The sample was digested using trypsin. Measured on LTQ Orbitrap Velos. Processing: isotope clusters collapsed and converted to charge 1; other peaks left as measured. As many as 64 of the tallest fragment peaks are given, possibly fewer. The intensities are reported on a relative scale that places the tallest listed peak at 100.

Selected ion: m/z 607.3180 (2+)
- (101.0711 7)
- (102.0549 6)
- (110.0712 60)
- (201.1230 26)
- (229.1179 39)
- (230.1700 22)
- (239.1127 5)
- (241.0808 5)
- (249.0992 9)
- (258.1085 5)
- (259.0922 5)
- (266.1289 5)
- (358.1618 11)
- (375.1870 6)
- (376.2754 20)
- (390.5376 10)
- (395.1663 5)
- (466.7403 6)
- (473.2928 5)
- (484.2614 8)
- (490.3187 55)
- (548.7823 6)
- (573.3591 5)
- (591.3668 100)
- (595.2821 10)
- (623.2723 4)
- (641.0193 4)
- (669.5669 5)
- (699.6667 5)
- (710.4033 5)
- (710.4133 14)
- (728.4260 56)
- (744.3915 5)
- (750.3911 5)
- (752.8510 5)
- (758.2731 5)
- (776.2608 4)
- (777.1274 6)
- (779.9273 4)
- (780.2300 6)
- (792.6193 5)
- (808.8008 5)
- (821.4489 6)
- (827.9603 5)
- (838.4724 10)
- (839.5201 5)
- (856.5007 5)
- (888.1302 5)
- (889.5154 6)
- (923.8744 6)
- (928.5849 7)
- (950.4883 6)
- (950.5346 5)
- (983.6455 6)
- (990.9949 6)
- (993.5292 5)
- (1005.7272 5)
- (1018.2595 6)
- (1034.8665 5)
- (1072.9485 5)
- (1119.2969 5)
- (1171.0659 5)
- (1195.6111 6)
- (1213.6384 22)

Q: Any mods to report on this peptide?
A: Yes, it bears a TMT 6/10/11-plex tag on K8.

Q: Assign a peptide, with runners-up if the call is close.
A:
* VEEQHTNK(tmt) 0.90

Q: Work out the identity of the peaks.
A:
101.0711 imm Q
102.0549 imm E
110.0712 imm H
201.1230 a2
229.1179 b2
230.1700 whole tag
239.1127 int(HT)
241.0808 int(EE-H2O)
258.1085 int(EQ)
259.0922 int(EE)
358.1618 b3
376.2754 y1
395.1663 int(EQH)
473.2928 y2-NH3
484.2614 y6-H2O++
490.3187 y2
548.7823 y7-H2O++
573.3591 y3-H2O
591.3668 y3
595.2821 a5
623.2723 b5
710.4133 y4-H2O
728.4260 y4
838.4724 y5-H2O
1213.6384 precursor

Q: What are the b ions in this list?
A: b2, b3 and b5.